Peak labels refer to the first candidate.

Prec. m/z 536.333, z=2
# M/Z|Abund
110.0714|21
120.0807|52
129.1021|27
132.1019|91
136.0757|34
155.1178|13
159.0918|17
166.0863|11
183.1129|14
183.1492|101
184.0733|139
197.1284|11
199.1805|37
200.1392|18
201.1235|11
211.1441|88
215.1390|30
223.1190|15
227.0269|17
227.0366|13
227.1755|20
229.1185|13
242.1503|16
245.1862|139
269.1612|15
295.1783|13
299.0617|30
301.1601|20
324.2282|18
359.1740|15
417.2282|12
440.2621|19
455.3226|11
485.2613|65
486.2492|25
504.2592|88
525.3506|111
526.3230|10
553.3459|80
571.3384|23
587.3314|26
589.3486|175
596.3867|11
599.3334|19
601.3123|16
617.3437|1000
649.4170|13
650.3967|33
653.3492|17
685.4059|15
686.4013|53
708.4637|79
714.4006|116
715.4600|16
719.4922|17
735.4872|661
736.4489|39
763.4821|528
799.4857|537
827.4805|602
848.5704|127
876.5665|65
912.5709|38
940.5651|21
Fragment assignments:
* 132.1019 = y1+ +L
* 245.1862 = y2+ +L
* 455.3226 = y4+ +PL
* 417.2282 = b3+ +M[Oxidation]RL
* 504.2592 = b4+ +S
* 617.3437 = b5+ +L
* 714.4006 = b6+ +P
* 827.4805 = b7+ +L
* 940.5651 = b8+ +L
* 227.1755 = y2-H2O+
* 440.2621 = b4-CH4SO+
* 486.2492 = b4-H2O+
* 553.3459 = b5-CH4SO+
* 599.3334 = b5-H2O+
* 650.3967 = b6-CH4SO+
* 763.4821 = b7-CH4SO+
* 876.5665 = b8-CH4SO+
* 589.3486 = a5+
* 686.4013 = a6+
* 799.4857 = a7+
* 912.5709 = a8+
* 324.2282 = int. LPL
Leading candidate: M[Oxidation]RLSLPLLL, 0.99
Modified residues: oxidation on M1; Molecular formula: C49H90N12O12S; Explained intensity: 64%; Cleavages seen: 6 of 8; Species: Homo sapiens; Measured neutral mass: 1070.651 Da; Stretches of unproven order: M1-L3

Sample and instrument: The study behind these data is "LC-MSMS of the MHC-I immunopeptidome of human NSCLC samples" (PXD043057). The sample material stems from Homo sapiens. The sample: material: lung tumor tissue; clinical group: non-small cell lung carcinoma; extract: MHC class I immunoprecipitation (W6/32), eluted peptides. Digestion enzyme: none used. Mass spectrometer: orbitrap.